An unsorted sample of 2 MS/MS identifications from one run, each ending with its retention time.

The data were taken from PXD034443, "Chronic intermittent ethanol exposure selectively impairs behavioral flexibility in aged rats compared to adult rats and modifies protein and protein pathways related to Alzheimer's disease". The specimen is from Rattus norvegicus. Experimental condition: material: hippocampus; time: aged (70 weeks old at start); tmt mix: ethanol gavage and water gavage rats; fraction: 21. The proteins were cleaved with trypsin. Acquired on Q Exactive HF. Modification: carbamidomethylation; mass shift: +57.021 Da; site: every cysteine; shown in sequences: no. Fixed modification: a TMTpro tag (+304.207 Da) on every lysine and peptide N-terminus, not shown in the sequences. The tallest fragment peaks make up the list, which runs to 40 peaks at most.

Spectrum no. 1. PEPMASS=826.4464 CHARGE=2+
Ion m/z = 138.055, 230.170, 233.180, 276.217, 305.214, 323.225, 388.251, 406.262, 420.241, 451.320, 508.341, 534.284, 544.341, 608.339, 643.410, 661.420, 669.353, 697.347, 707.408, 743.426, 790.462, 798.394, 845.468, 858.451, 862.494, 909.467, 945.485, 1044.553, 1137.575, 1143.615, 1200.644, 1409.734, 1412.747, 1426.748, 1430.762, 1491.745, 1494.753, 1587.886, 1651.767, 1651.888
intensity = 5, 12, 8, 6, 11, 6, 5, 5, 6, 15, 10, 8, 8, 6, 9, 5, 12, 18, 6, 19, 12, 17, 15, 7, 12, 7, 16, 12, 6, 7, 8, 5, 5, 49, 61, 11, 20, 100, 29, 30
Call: M[Oxidation]GVVSDYEK, confident, 99%
Fragment assignments: whole tag (305.214) | y1 (451.320) | b3-CH4SO (544.341) | b3 (608.339) | b4-CH4SO (643.410) | b4 (707.408) | y3 (743.426) | b6-CH4SO (845.468) | y4 (858.451) | b6 (909.467) | y5 (945.485) | y6 (1044.553) | b8-CH4SO (1137.575) | y7 (1143.615) | y8 (1200.644) | precursor (1651.888)
Elution time: 45.6 minutes

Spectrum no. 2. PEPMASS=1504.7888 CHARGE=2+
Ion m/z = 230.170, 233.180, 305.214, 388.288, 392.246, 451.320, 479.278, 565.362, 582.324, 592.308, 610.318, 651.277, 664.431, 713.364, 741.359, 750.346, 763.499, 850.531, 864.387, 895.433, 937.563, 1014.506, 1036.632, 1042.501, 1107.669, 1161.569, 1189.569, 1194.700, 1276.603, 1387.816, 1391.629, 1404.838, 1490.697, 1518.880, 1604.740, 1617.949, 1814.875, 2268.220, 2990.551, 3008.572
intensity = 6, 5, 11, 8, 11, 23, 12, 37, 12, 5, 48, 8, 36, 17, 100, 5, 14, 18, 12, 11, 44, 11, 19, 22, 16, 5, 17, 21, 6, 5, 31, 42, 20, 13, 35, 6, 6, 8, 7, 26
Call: SSMMPGFFSDVNPLSAVSSVVNK, confident, 99%
Fragment assignments: whole tag (305.214) | b1 (392.246) | y1 (451.320) | b2 (479.278) | y2 (565.362) | a3 (582.324) | b3-H2O (592.308) | b3 (610.318) | internal PGFFSD (651.277) | y3 (664.431) | a4 (713.364) | b4 (741.359) | y4 (763.499) | y5 (850.531) | b6 (895.433) | y6 (937.563) | a7 (1014.506) | y7 (1036.632) | b7 (1042.501) | y8 (1107.669) | a8 (1161.569) | b8 (1189.569) | y9 (1194.700) | b9 (1276.603) | y11-NH3 (1387.816) | b10 (1391.629) | y11 (1404.838) | b11 (1490.697) | y12 (1518.880) | b12 (1604.740) | y13 (1617.949) | b14 (1814.875) | y19 (2268.220) | precursor (3008.572)
Elution time: 103.5 minutes